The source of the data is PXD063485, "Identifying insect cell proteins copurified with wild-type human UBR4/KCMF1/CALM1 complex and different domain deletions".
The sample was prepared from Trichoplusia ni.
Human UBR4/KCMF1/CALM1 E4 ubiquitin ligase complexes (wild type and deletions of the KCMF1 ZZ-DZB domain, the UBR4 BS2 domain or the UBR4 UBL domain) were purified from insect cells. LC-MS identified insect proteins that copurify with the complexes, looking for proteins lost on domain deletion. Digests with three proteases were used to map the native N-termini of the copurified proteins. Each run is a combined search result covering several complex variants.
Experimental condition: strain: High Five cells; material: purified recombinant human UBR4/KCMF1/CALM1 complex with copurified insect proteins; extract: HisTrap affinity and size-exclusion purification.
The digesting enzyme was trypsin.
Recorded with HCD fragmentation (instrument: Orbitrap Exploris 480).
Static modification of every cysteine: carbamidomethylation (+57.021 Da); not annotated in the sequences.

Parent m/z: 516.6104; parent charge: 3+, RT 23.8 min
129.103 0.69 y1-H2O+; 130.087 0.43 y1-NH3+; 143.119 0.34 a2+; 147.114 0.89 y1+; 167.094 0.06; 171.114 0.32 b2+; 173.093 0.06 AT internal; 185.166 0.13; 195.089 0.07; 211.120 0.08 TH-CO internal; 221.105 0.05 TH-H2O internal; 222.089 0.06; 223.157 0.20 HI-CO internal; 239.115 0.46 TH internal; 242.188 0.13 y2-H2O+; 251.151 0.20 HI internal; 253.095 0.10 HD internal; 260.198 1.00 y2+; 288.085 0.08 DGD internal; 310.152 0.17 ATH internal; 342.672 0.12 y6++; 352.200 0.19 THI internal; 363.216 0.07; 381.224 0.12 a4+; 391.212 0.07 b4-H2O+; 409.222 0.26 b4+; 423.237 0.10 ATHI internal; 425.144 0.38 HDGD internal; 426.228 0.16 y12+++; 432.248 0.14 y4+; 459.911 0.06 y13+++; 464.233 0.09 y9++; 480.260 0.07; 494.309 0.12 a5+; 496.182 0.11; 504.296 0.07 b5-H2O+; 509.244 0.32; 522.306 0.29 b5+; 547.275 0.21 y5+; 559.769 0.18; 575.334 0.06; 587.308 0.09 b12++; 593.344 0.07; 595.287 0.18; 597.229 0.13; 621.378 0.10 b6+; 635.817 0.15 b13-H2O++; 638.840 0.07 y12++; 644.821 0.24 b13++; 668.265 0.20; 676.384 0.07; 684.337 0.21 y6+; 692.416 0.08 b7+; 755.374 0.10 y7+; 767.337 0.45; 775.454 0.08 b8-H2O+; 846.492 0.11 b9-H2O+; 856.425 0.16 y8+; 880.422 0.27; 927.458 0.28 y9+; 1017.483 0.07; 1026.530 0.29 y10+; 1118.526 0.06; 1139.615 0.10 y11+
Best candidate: VATHIVATAHDGDIK - almost certain
Molecular formula: C67H110N20O22; Explained intensity: 79%; Backbone bonds with an ion: 13 of 14; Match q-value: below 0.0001; Organism: Trichoplusia ni; Order taken from the database: V1-A2